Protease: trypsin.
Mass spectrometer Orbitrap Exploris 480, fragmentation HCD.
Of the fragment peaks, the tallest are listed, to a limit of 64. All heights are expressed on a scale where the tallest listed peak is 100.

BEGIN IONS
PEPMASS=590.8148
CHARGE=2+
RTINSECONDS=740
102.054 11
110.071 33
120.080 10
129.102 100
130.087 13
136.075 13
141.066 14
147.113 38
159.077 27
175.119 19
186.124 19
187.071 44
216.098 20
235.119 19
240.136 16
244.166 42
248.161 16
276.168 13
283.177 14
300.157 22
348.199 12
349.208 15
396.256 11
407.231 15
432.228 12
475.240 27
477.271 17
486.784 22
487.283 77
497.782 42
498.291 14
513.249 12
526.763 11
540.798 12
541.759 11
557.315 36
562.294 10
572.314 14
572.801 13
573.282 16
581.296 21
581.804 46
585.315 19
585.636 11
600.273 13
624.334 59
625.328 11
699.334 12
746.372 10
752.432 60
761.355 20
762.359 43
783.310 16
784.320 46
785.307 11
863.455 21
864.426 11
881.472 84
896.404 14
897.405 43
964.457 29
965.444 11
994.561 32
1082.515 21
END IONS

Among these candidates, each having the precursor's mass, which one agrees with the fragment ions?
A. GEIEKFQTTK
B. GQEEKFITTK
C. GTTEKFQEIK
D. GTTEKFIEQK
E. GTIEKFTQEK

The answer is A, GEIEKFQTTK.

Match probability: 0.99
What each peak is: 129.10 [y_1-H2O], 881.47 [y_7], 752.43 [y_6], 624.33 [y_5], 581.80 [prec-H2O(2+)], 187.07 [b_2], 497.78 [y_8(2+)], 147.11 [y_1], 994.56 [y_8], 159.08 [a_2], 300.16 [b_3], 863.46 [y_7-H2O], 477.27 [y_4], 248.16 [y_2], 349.21 [y_3], 130.09 [y_1-NH3], 102.05 [Imm-E], 120.08 [Imm-F]